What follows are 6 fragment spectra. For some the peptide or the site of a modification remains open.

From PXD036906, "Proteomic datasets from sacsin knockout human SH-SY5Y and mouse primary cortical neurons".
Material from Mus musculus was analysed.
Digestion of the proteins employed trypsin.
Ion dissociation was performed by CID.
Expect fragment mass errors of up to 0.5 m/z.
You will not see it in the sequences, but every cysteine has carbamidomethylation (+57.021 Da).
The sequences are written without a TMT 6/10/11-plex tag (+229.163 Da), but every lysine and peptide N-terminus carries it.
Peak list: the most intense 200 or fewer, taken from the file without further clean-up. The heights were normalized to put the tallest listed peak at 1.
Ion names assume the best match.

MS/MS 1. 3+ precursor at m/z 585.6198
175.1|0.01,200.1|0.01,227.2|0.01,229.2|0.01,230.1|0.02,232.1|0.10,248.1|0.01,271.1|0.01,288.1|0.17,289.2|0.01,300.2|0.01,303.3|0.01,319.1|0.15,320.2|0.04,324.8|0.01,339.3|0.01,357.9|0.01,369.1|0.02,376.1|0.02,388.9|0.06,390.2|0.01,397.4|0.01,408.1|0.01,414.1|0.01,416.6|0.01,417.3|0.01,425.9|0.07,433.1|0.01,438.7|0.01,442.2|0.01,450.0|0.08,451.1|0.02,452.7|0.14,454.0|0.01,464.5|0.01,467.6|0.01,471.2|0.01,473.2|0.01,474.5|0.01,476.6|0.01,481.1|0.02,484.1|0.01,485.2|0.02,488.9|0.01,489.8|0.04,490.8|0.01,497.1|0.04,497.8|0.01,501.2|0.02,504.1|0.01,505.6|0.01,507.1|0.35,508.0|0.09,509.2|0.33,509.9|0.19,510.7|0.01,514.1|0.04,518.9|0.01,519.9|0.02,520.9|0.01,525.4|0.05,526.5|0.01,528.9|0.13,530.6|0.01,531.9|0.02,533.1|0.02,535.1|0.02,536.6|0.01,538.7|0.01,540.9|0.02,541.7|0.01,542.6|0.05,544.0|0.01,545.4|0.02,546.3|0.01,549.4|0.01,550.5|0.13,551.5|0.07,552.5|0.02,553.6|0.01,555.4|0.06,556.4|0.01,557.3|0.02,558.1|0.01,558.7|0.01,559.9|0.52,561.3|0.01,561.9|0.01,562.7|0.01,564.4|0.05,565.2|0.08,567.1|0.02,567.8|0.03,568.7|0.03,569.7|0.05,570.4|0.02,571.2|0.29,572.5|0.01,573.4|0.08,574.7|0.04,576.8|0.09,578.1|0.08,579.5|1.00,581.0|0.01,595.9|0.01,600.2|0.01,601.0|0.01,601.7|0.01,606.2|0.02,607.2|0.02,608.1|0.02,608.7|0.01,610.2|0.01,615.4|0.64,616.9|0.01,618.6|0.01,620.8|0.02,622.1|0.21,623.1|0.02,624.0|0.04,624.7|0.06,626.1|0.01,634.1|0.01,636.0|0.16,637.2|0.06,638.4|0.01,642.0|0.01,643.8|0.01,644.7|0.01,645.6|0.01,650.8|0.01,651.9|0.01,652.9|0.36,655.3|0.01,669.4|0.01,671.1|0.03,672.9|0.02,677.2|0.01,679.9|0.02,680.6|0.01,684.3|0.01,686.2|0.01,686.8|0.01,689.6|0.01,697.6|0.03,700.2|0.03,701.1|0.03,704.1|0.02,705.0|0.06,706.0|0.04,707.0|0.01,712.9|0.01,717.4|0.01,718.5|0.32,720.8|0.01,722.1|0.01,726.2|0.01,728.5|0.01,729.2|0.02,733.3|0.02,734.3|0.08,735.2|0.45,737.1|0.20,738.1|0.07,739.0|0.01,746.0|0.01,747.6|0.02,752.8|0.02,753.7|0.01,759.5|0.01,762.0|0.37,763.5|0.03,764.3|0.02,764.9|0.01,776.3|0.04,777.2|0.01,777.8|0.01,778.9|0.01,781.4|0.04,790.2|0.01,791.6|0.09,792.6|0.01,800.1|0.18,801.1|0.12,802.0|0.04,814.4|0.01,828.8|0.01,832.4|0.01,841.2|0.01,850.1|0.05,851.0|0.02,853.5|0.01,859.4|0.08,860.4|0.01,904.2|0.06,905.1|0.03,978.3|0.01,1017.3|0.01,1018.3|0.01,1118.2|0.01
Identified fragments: 232.1 y2, 319.1 y3, 425.9 y8^2, 450.0 y4, 451.1 y4 M+1, 452.7 b6^2, 489.8 y9^2, 507.1 y5, 508.0 y5 M+1, 509.2 b7^2, 559.9 b8^2, 579.5 prec-H2O^3, 606.2 b3, 615.4 b9-H2O^2, 652.9 b10^2, 718.5 b11^2, 762.0 b12^2, 776.3 b5, 777.2 b5 M+1
Peptide call: CSEVAQLTEGMSGR at M+1 (near certain)
Theoretical neutral mass: 1752.8338 Da; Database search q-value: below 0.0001; Stretches of unproven order: C1-E3, V4-A5, G13-R14

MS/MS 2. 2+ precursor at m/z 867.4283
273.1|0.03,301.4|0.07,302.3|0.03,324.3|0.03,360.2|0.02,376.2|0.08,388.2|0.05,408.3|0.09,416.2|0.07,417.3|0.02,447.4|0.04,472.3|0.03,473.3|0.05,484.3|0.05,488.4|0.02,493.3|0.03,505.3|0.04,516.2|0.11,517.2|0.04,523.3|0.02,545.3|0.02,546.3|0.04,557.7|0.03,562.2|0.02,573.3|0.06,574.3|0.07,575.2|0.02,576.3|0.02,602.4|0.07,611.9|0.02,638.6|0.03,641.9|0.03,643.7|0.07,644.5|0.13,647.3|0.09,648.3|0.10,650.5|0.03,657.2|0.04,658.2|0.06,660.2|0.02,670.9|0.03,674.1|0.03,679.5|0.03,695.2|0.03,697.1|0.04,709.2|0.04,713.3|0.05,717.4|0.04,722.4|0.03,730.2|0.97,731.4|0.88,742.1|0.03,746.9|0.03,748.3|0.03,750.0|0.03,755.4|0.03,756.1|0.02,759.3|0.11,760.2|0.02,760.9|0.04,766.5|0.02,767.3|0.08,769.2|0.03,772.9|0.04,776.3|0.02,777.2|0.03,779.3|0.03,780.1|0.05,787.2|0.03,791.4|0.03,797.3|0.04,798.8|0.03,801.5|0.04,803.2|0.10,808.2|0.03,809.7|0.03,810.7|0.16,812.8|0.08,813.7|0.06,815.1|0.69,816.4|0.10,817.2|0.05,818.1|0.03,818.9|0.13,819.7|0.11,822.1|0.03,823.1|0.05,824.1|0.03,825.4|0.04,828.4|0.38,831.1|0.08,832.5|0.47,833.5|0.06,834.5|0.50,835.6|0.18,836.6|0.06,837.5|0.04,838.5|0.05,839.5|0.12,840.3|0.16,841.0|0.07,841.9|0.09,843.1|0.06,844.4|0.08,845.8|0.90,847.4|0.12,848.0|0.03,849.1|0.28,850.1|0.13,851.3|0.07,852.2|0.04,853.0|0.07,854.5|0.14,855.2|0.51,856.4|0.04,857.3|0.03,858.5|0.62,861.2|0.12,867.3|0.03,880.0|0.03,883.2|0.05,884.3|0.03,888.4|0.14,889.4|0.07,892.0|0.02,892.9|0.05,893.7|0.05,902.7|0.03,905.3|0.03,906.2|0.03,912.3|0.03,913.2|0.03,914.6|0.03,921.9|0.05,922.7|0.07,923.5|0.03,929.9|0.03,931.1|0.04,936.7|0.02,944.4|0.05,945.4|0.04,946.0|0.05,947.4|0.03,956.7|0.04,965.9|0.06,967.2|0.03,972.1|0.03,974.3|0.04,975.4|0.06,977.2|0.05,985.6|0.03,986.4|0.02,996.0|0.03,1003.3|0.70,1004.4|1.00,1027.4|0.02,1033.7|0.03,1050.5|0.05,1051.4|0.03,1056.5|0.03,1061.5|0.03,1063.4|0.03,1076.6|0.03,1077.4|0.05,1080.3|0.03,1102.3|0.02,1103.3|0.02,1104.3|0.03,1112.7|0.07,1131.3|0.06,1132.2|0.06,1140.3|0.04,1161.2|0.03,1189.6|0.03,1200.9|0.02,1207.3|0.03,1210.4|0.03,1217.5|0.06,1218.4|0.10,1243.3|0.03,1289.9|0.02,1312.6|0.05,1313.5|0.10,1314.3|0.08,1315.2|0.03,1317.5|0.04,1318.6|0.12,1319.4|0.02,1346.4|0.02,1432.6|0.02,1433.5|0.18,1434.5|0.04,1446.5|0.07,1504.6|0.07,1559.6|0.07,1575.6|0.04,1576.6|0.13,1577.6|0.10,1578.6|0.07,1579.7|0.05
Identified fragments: 273.1 a1, 360.2 a2, 388.2 b2, 416.2 y3, 417.3 y3 M+1, 516.2 b3, 517.2 b3 M+1, 573.3 b4, 602.4 y5, 730.2 y7, 759.3 b5, 760.2 b5 M+1, 888.4 b6, 889.4 b6 M+1, 1003.3 b7, 1217.5 y11, 1317.5 b11, 1432.6 y13
Peptide call: ASQGWEDGAGEQLR at M+1 (near certain)
Theoretical neutral mass: 1731.8379 Da; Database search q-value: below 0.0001; Stretches of unproven order: G8-A9, G10-E11, Q12-R14

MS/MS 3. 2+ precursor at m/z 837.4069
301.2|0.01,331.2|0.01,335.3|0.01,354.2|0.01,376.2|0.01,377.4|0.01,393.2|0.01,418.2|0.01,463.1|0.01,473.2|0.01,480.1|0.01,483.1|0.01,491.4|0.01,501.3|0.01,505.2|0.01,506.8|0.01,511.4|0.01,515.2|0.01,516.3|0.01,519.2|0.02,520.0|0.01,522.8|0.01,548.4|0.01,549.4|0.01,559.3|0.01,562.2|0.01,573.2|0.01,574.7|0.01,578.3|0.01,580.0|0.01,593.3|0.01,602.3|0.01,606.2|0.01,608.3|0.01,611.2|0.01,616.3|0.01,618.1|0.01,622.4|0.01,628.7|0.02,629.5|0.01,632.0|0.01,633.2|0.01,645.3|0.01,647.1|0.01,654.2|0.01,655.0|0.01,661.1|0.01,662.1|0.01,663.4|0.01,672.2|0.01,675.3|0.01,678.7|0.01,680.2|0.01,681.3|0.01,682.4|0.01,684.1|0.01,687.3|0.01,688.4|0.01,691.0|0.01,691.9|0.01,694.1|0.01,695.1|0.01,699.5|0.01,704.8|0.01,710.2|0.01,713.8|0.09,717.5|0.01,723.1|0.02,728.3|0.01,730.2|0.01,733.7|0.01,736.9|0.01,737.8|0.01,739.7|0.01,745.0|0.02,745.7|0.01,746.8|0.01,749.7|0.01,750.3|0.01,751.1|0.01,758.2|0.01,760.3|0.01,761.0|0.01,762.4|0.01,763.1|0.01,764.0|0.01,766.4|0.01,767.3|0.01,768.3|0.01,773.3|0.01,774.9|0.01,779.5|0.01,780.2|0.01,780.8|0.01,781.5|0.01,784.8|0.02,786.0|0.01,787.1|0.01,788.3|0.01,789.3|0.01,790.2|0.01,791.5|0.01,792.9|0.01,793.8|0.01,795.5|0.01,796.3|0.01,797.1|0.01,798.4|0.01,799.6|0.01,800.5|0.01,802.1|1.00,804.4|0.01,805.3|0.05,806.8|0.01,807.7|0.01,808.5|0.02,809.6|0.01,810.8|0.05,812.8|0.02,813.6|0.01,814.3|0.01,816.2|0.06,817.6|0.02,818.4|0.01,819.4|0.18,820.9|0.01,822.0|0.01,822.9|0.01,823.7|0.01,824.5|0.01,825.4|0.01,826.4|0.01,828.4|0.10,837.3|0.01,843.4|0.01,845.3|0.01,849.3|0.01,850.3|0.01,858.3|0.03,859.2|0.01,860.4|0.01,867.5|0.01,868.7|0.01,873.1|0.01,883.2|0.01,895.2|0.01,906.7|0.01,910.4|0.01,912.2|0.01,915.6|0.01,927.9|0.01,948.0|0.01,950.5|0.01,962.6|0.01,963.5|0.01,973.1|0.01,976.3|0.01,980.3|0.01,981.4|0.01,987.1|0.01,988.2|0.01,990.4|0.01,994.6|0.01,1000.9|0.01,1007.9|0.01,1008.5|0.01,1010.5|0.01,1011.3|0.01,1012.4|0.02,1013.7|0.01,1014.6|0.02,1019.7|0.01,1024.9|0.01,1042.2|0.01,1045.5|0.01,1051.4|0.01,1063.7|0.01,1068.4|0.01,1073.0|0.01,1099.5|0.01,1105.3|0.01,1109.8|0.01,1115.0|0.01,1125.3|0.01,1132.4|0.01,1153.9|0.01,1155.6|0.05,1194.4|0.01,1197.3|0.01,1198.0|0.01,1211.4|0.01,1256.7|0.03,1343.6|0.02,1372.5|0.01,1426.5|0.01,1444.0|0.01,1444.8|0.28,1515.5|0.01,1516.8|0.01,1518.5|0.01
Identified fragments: 816.2 b5, 828.4 prec-H2O^2, 858.3 y8, 859.2 y8 M+1, 1155.6 b8, 1256.7 b9, 1343.6 b10, 1444.8 b11
Peptide call: AEEQEPELTSTPN (very likely)
Theoretical neutral mass: 1672.7995 Da; Precursor mass error: -0.1 ppm; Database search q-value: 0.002; Termini: one end was not made by the enzyme; Stretches of unproven order: A1-E5, P6-L8, P12-N13

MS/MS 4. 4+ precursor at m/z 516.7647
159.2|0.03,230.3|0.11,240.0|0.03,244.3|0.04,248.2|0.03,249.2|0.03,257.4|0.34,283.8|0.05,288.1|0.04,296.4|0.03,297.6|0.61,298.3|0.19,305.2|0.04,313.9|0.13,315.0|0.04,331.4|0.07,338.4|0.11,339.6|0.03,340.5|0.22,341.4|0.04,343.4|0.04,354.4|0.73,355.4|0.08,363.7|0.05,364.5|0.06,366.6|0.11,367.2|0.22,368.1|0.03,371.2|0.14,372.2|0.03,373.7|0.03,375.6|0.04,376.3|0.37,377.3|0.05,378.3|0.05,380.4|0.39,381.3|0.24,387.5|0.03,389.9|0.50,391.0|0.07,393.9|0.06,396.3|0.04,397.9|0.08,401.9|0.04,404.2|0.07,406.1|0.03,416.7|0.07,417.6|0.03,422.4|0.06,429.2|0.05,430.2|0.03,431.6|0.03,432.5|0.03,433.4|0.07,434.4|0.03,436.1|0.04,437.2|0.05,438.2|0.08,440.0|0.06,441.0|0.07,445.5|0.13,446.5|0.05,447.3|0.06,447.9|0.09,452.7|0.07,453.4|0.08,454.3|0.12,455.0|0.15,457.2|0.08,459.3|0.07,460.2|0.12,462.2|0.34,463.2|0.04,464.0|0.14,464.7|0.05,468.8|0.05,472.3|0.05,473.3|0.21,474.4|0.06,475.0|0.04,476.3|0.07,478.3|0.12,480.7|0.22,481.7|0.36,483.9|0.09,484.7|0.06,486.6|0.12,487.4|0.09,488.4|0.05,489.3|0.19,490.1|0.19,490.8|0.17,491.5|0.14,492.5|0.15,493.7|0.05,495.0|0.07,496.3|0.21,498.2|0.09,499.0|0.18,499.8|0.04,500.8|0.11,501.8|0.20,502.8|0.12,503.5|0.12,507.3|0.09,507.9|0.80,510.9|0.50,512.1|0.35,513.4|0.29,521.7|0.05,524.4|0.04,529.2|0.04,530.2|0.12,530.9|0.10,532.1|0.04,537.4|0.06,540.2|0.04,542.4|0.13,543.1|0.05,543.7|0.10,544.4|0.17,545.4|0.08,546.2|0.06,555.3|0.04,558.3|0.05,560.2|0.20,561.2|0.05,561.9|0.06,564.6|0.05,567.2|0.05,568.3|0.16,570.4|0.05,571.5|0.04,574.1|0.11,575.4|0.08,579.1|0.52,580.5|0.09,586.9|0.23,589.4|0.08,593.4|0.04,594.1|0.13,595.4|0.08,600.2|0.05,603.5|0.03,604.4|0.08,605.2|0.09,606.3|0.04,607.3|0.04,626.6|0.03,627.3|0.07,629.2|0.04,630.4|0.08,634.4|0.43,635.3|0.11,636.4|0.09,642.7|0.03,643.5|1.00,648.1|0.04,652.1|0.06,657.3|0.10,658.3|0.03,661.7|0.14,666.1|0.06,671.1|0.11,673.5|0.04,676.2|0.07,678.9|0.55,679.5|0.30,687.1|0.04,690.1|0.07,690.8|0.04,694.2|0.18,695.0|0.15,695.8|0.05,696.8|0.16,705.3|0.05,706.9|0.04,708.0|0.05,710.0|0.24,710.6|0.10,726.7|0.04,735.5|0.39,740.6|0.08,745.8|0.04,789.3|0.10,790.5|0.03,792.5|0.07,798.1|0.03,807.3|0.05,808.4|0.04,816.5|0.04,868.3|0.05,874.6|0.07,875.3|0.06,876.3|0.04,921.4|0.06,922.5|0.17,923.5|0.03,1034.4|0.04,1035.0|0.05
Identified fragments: 297.6 b3^2, 338.4 y2, 354.4 b4^2, 367.2 b1, 368.1 b1 M+1, 389.9 b5^2, 437.2 y3, 454.3 b6^2, 478.3 y7^2, 574.1 y4, 579.1 y9^2, 643.5 y10^2, 678.9 y11^2, 705.3 y5, 735.5 y12^2
Peptide call: HLNLAENSSYMHVYR at M+1 (very likely)
Theoretical neutral mass: 2062.0257 Da; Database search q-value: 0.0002; Stretches of unproven order: L2-N3, N7-S8, S9-Y10, Y14-R15

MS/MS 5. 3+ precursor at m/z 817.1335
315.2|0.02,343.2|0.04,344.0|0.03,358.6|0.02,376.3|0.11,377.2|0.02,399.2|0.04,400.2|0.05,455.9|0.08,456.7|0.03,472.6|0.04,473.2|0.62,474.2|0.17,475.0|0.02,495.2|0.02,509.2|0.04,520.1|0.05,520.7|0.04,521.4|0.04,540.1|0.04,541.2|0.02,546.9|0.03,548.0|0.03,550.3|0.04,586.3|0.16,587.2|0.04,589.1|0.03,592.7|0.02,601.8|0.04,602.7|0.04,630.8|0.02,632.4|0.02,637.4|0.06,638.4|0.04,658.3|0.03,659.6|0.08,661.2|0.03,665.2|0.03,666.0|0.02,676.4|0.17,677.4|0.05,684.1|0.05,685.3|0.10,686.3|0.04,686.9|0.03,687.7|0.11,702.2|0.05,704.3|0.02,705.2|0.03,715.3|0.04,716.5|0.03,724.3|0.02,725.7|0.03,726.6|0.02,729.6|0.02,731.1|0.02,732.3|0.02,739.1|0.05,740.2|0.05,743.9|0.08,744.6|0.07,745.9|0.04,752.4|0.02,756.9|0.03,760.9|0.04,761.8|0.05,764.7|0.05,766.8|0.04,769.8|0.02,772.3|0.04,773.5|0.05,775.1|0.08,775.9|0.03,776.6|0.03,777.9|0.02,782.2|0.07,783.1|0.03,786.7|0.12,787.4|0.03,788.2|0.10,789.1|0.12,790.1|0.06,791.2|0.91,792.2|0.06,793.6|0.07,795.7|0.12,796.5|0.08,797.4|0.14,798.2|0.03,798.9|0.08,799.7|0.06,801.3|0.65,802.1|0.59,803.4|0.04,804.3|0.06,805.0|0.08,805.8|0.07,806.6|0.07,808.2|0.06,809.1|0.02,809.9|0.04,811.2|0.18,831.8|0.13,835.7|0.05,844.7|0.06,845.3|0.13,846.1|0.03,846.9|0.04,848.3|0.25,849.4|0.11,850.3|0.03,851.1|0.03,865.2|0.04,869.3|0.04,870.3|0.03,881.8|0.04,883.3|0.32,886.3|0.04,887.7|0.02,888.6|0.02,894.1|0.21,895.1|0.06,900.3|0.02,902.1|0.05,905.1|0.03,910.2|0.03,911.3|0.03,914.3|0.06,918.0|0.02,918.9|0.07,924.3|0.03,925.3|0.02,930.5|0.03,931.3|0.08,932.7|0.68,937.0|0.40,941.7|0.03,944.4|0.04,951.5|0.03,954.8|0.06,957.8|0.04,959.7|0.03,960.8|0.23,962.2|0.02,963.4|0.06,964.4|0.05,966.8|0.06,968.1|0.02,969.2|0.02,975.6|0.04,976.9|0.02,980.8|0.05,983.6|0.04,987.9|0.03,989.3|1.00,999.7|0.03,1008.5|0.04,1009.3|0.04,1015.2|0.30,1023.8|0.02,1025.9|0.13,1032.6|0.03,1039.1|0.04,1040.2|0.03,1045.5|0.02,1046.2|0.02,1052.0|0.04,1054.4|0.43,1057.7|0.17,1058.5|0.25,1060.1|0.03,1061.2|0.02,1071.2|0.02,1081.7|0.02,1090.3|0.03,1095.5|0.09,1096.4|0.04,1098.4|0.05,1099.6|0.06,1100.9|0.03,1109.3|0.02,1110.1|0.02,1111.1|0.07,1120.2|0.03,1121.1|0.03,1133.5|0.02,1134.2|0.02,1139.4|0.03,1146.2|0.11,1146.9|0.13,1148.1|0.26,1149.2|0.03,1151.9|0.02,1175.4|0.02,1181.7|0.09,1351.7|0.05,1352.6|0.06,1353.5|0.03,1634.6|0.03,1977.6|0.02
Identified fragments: 376.3 y1, 377.2 y1 M+1, 400.2 b2, 473.2 y2, 474.2 y2 M+1, 586.3 y3, 587.2 y3 M+1, 676.4 y10^2 or b11^2, 685.3 y4, 686.3 y4 M+1, 788.2 b5, 801.3 b13^2, 811.2 prec-H2O^3, 831.8 y13^2, 848.3 y5, 849.4 y5 M+1, 883.3 b14^2, 932.7 b15^2, 989.3 b16^2, 1025.9 y16^2, 1054.4 y17^2
Peptide call: IGPYQPNVPVGIDYVIPK with a sodium ion in place of a proton (+21.982 Da); the site is not settled (very likely)

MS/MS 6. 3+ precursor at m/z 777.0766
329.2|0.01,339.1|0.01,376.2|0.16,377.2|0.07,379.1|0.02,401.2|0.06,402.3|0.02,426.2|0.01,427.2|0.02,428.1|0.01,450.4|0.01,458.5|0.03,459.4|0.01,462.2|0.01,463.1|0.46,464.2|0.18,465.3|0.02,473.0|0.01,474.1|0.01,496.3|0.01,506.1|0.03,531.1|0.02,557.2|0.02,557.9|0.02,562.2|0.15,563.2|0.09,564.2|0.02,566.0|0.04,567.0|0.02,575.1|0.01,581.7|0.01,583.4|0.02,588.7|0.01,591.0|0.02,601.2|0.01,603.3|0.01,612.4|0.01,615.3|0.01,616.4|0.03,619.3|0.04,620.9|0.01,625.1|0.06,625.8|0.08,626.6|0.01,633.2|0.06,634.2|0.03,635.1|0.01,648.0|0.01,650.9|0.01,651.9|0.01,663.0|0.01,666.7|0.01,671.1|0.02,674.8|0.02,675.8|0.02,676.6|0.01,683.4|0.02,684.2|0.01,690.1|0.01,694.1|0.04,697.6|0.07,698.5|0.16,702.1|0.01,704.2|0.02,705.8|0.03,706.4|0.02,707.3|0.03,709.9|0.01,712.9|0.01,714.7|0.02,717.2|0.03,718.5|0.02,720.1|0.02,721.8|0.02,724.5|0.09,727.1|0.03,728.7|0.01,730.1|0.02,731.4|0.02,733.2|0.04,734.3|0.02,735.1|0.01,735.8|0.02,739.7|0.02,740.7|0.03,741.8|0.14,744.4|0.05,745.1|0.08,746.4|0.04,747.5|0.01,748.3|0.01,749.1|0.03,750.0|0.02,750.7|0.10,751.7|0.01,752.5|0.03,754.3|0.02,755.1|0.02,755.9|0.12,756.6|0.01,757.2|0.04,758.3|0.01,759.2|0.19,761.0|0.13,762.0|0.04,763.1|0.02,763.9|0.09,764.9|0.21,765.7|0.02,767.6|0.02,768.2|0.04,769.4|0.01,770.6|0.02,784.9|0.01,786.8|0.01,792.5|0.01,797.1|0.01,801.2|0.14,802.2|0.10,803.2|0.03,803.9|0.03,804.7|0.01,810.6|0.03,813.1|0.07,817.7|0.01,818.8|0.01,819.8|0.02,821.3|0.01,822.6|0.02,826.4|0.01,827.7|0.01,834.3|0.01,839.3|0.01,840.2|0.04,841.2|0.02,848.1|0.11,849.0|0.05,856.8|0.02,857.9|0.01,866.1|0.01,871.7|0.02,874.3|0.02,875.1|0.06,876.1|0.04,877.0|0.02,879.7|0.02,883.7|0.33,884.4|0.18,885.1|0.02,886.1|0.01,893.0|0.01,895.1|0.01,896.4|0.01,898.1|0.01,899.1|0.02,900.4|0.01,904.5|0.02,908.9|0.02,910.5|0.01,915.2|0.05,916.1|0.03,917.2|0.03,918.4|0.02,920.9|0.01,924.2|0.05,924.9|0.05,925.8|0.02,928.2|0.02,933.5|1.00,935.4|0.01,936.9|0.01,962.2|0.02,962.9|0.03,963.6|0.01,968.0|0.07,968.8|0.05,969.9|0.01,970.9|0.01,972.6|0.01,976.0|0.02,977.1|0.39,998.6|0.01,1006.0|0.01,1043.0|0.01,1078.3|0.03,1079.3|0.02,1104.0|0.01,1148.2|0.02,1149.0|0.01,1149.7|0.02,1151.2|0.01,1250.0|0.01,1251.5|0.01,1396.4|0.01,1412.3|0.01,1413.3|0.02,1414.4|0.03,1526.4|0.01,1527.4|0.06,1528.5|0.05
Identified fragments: 376.2 y1, 463.1 y2, 464.2 y2 M+1, 562.2 y3, 633.2 y4, 634.2 y4 M+1, 717.2 b4, 763.9 b11^2, 801.2 y6, 848.1 b13^2, 883.7 b14^2, 962.2 b7
Peptide call: VEVCGTSWTYNPAAVSK at M+2 (likely); VEVCGTSWTYN(deam)PAAVSK at M+1 (long shot)